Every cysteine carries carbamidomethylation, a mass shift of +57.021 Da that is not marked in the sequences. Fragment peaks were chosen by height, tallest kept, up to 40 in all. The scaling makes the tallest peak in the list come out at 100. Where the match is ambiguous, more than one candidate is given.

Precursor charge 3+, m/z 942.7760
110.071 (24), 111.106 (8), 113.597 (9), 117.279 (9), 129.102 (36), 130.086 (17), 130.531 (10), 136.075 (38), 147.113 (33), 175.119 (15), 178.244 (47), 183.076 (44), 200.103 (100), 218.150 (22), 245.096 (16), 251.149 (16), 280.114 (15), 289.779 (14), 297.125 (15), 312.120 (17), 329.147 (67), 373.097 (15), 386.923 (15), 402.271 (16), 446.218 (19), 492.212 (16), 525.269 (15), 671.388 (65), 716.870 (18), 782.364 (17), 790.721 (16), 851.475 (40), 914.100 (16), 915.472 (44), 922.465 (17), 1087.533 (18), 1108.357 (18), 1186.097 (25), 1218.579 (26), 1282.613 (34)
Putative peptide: AQEYYNTM(ox)LHQGGPAPHPM(ox)PGWLAK - 90%
Mods: oxidation on M8 and oxidation on M19; Elemental formula: C127H184N34O36S2; Calculated monoisotopic mass: 2825.3054 Da; Mass error: +0.3 ppm; Matched intensity: 58%; Bond coverage: 7 of 24; Observed mass: 2825.306 Da; Residues whose order the peaks leave open: A1-Q2, Y5-H17, P18-M19, P20-L23
Annotated peaks: {"Imm-H": 110.071, "y1-H2O": 129.102, "y1-NH3": 130.086, "Imm-Y": 136.075, "y1": 147.113, "b2-NH3": 183.076, "b2": 200.103, "y2": 218.150, "PM(ox) internal": 245.096, "LH internal": 251.149, "b3-NH3": 312.120, "b3": 329.147, "b4": 492.212, "y6": 671.388, "y8-CH4SO": 851.475, "y8": 915.472}

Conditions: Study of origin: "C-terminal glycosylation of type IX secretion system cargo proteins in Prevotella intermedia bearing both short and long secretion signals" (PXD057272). Source species: Prevotella intermedia ATCC 25611 = DSM 20706. Experimental condition: strain: ATCC 25611; medium: brain-heart infusion and tryptic soy broth with hemin, vitamin K and cysteine; time: 24 h growth. Proteolysis was carried out with trypsin. Run on Orbitrap Fusion Lumos.